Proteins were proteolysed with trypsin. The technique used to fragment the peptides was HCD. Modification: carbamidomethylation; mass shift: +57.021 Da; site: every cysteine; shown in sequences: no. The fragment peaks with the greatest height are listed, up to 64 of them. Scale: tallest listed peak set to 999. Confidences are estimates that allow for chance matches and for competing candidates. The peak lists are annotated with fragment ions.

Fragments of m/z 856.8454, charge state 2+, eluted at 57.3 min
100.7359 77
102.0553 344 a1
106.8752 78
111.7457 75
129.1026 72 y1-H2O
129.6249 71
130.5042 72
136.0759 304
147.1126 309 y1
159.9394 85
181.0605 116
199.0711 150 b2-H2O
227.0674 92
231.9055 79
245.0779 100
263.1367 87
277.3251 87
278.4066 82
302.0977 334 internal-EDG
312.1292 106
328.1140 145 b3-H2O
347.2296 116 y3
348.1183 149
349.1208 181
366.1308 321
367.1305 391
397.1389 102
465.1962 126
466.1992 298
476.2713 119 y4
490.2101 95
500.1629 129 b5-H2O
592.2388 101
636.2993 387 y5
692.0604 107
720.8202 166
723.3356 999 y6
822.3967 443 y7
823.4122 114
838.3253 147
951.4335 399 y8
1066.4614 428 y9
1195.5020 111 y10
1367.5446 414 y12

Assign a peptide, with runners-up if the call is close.
ESEDGEDEVSCETVK
Conf.: confident, 99%